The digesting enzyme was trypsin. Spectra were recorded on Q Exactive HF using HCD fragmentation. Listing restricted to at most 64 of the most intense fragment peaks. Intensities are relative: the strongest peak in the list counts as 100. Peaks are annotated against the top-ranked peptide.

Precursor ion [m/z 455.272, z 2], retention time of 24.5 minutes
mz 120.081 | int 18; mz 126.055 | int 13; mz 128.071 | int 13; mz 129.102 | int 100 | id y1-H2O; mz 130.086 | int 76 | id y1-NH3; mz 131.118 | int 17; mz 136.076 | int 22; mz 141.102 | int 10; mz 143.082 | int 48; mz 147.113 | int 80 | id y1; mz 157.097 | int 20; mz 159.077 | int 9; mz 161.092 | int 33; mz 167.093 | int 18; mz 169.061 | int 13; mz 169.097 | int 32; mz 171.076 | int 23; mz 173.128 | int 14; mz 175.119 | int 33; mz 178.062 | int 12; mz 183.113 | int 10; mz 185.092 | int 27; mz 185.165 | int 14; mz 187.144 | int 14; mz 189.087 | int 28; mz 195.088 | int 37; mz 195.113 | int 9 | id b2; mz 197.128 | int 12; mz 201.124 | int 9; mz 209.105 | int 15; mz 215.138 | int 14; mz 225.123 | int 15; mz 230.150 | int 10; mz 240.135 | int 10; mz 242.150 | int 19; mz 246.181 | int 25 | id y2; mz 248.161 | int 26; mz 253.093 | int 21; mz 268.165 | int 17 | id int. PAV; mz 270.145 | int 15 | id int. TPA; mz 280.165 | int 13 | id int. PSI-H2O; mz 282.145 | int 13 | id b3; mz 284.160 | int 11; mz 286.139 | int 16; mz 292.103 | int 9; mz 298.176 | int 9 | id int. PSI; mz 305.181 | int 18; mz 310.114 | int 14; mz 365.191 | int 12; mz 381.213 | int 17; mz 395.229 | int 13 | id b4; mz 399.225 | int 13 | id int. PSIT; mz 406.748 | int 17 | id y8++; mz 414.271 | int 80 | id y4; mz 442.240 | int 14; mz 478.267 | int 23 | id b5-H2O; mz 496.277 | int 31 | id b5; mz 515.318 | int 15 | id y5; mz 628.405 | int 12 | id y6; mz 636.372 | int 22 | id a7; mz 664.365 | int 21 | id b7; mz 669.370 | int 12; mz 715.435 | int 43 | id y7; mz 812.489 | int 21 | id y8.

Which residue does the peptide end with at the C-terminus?
Lysine (K).

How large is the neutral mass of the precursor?
908.529 Da, from (m/z − 1.00728) × 2.

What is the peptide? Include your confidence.
#1 PPSITPAVK: secure

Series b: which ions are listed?
b2, b3, b4, b5 and b7.

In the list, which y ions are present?
y1, y2, y4, y5, y6, y7 and y8.

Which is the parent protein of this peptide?
Chromatin assembly factor 1 subunit B (CHAF1B, Q13112), residues 449 to 457.

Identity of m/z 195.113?
You are looking at b2 at m/z 195.113, which corresponds to the first 2 residues (PP), charge 1+.